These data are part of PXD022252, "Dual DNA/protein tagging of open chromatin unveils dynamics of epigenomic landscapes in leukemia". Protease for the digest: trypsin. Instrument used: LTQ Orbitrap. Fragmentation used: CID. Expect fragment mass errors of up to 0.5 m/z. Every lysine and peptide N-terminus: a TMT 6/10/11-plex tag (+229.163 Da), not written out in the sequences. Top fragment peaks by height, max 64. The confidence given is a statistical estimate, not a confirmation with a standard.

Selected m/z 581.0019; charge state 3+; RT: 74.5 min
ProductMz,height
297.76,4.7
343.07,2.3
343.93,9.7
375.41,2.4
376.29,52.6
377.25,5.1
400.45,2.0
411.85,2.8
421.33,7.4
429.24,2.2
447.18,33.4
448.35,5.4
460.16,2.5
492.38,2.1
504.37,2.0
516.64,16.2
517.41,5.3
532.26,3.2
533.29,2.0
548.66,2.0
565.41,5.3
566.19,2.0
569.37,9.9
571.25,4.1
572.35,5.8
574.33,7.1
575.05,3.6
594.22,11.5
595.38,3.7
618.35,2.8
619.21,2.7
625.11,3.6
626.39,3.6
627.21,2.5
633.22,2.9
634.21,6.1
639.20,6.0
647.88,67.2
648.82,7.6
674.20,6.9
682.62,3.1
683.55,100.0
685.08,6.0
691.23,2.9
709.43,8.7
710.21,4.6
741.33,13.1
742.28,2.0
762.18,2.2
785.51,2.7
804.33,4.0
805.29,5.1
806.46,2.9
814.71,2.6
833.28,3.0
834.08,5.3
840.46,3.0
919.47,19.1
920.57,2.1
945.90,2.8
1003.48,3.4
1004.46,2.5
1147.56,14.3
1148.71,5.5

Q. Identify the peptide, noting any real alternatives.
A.
#1 LYANLDLDFAK	0.99

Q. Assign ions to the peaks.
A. 683.55 = b10++, 647.88 = b9++, 376.29 = y1, 447.18 = y2, 919.47 = b6, 516.64 = b7++ or y7-H2O++, 1147.56 = b8, 594.22 = y3, 709.43 = y4, 1148.71 = b8 isotope, 448.35 = y2 isotope, 377.25 = y1 isotope, 595.38 = y3 isotope, 411.85 = y5++, 618.35 = y9++, 343.07 = b1, 920.57 = b6 isotope

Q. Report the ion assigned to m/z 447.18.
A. The ion observed at m/z 447.18 is y2. It represents the last 2 residues (AK), charge 1+.